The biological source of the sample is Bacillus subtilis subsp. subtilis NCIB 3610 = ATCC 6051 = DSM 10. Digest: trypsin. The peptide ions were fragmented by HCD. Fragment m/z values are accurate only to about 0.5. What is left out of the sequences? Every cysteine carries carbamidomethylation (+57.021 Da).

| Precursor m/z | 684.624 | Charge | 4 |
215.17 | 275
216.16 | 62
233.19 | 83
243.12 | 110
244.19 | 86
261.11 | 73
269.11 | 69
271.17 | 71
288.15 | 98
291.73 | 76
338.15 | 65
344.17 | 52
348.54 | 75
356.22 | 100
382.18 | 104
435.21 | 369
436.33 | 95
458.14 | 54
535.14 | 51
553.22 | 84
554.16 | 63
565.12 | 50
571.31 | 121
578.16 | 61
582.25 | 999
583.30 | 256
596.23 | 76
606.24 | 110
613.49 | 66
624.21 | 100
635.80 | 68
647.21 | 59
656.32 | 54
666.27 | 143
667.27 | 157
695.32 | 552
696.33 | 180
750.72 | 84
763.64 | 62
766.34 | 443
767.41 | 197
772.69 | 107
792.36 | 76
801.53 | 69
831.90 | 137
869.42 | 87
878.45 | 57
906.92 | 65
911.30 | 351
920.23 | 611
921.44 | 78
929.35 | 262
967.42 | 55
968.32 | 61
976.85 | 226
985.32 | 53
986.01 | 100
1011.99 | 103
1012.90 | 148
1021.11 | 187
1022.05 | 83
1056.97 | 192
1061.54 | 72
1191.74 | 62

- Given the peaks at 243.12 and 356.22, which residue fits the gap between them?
  Gap of 113.10 observed, consistent with residue mass 113.08 for leucine or isoleucine (L/I).

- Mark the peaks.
  y2: 288.15
y3: 435.21
y4: 582.25
y4++: 291.73
y5: 695.32
y6: 766.34
y11: 1191.74
y16+++: 553.22
y21++: 1056.97
y22+++: 750.72
y24+++: 831.90
b2: 243.12
b3: 356.22
b5: 624.21
b8: 921.44
b16++: 801.53
b18++: 878.45
b19++: 929.35
b21++: 1021.11
y2-NH3: 271.17
b3-H2O: 338.15
b5-H2O: 606.24
b10-H2O: 1061.54
b16-H2O++: 792.36
b19-H2O++: 920.23
b21-H2O++: 1011.99
y15++ or b15++: 772.69
b18-H2O++ or y25+++: 869.42
y3 iso1: 436.33
y4 iso1: 583.30
y5 iso1: 696.33
y6 iso1: 767.41

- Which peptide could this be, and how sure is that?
  - EIIMHPISSAIGSHAGPGTLAIFFLR 0.99

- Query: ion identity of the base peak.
  The ion at m/z 582.25 is y4, corresponding to the last 4 residues (FFLR), charge 1+.

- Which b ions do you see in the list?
  b2, b3, b5, b8, b16, b18, b19 and b21.

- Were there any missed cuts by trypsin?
  None were missed.

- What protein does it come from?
  DegV domain-containing protein YitS (yitS, P70945), residues 257 to 282.